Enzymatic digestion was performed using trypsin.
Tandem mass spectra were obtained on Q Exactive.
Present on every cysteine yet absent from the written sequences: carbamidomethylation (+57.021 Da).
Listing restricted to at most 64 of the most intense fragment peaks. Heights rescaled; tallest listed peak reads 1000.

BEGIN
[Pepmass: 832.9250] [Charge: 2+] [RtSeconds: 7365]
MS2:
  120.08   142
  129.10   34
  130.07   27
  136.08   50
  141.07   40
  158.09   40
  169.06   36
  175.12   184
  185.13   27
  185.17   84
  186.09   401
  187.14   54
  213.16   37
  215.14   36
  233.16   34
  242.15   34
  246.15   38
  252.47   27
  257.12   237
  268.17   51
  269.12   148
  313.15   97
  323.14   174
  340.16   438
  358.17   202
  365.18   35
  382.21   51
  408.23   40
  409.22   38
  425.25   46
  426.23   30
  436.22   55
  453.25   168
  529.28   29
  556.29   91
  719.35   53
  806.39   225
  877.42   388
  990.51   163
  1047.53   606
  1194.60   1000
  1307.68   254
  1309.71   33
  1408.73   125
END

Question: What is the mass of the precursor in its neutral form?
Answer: 1663.835 Da. Working: subtract the proton mass 1.00728 from the m/z, then multiply by 2.

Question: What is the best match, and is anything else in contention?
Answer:
1) ANATIFGLASYFYAR, confident

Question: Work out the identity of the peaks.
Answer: 1194.60 (y10+), 1047.53 (y9+), 340.16 (b4-H2O+), 186.09 (b2+), 877.42 (y7+), 1307.68 (y11+), 257.12 (b3+), 806.39 (y6+), 358.17 (b4+), 175.12 (y1+), 453.25 (b5-H2O+), 990.51 (y8+), 120.08 (Imm-F), 1408.73 (y12+), 556.29 (y4+), 187.14 (internal TI-CO), 719.35 (y5+), 136.08 (Imm-Y), 158.09 (a2+), 246.15 (y2+), 409.22 (y3+), 215.14 (internal TI), 169.06 (b2-NH3+), 242.15 (internal GLA), 185.13 (internal LA)

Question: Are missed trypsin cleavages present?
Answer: No missed cleavages.

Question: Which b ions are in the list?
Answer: b2, b3 and b4.